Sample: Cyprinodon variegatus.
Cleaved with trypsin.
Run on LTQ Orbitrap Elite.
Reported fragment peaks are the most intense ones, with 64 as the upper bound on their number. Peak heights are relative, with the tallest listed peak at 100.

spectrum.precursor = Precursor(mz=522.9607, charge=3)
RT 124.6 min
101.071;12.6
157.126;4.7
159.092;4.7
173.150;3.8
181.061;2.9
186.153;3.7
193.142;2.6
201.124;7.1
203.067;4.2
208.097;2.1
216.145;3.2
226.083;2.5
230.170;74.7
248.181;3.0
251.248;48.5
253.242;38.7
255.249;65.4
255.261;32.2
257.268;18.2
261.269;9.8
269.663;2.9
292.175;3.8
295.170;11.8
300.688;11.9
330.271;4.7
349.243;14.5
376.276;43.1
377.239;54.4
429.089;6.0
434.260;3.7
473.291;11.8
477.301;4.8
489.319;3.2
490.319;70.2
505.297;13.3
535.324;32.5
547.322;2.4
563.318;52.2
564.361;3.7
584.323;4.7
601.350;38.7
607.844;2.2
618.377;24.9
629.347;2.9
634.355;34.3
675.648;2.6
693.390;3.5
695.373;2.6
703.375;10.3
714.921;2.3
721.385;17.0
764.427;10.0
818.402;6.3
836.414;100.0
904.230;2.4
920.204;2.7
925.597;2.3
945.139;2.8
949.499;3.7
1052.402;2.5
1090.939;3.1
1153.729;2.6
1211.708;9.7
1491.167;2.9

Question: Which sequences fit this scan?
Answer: [TMT6plex]-FWASDLQNK[TMT6plex]
Probability: 99%

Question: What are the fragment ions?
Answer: 101.071 imm. Q | 159.092 imm. W | 203.067 int. SD | 230.170 intact tag | 349.243 a1 | 376.276 y1 | 377.239 b1 | 473.291 y2-NH3 | 490.319 y2 | 535.324 a2 | 563.318 b2 | 601.350 y3-NH3 | 618.377 y3 | 634.355 b3 | 693.390 a4 | 703.375 b4-H2O | 721.385 b4 | 818.402 b5-H2O | 836.414 b5 | 949.499 b6